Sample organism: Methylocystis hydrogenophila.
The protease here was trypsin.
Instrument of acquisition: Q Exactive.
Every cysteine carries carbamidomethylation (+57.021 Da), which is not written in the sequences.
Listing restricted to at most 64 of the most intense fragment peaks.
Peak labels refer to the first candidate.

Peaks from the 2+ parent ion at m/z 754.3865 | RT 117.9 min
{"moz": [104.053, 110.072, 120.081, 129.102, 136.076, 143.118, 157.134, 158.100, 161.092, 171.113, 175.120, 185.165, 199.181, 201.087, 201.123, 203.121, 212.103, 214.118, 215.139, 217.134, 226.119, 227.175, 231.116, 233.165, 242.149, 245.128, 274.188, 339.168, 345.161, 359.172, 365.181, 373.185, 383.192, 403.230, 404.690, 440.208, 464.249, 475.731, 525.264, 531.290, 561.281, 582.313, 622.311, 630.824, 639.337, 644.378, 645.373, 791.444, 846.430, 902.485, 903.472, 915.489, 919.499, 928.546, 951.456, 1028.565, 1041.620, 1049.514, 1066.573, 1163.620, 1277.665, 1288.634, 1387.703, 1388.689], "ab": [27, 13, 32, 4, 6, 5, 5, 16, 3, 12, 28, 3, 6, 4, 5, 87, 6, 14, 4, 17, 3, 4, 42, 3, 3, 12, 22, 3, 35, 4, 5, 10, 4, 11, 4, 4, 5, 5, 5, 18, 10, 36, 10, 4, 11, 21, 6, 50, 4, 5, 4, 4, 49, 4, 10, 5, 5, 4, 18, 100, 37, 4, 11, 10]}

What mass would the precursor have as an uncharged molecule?
Result 1506.758 Da; calc: (m/z − 1.00728) × 2.

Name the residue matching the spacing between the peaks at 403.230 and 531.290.
With a residue mass of 128.059, glutamine (Q) matches the gap of 128.060.

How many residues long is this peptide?
12 residues.

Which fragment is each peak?
104.05  immonium M
120.08  immonium F
175.12  y1
203.12  a2
212.10  internal-NP
214.12  internal-VN
217.13  internal-PF-28
231.12  b2
242.15  internal-LQ
245.13  internal-PF
274.19  y2
345.16  b3
359.17  internal-NPF
373.19  internal-PFQ
403.23  y3
531.29  y4
582.31  y9(2+)
630.82  y10-17(2+)
639.34  y10(2+)
644.38  y5
791.44  y6
902.49  y7-17
919.50  y7
1066.57  y8
1163.62  y9
1277.67  y10

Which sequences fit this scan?
MVNPFQFLQEVR
Match confidence: high
Could also be: none close

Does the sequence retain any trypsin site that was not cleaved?
No site was missed.

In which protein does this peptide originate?
Protein translocase subunit SecE (secE, A0A3G8MAY3, Methylocystis rosea), residues 1 to 12.